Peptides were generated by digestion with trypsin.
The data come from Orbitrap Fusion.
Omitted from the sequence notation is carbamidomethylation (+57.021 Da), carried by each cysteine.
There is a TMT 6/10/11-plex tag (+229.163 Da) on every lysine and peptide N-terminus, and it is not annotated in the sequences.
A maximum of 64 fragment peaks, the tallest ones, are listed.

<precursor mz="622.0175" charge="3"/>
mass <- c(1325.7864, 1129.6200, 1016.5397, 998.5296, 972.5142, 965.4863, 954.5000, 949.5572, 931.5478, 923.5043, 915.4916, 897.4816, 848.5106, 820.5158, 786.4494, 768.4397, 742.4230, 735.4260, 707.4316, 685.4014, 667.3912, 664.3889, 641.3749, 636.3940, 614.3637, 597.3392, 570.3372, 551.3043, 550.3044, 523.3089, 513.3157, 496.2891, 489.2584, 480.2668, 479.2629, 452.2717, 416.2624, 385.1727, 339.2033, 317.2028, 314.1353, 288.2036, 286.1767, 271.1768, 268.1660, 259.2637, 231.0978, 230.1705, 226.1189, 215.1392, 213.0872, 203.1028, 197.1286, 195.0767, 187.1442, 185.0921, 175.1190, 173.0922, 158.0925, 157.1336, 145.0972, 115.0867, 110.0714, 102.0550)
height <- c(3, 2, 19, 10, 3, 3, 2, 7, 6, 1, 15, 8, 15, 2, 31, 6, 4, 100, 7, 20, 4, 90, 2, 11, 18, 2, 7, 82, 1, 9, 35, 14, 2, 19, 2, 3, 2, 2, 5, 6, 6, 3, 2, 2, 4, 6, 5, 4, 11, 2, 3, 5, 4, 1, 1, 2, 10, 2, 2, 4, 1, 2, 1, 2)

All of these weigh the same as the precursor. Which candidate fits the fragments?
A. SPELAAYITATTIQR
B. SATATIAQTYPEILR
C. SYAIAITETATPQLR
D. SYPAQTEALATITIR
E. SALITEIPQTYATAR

Answer: C
Matched b and y ions stand at 4 for A, 3 for B, 17 for C, 4 for D and 2 for E.

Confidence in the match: 99%
Matched peaks: 175.1190 (y1); 288.2036 (y2); 416.2624 (y3); 513.3157 (y4); 614.3637 (y5); 685.4014 (y6); 786.4494 (y7); 915.4916 (y8); 1016.5397 (y9); 1129.6200 (y10); 317.2028 (b1); 480.2668 (b2); 551.3043 (b3); 664.3889 (b4); 735.4260 (b5); 848.5106 (b6); 949.5572 (b7); 158.0925 (y1-NH3); 271.1768 (y2-NH3); 496.2891 (y4-NH3); 597.3392 (y5-NH3); 667.3912 (y6-H2O); 768.4397 (y7-H2O); 897.4816 (y8-H2O); 998.5296 (y9-H2O); 931.5478 (b7-H2O); 452.2717 (a2); 523.3089 (a3); 636.3940 (a4); 707.4316 (a5); 820.5158 (a6); 145.0972 (internal TA-CO); 173.0922 (internal TA); 187.1442 (internal IT-CO); 197.1286 (internal IT-H2O); 203.1028 (internal TE-CO); 213.0872 (internal TE-H2O); 215.1392 (internal IT); 226.1189 (internal PQ); 231.0978 (internal TE); 268.1660 (internal AIT-H2O); 286.1767 (internal AIT); 339.2033 (internal PQL); 102.0550 (E immonium); 230.1705 (tag ion)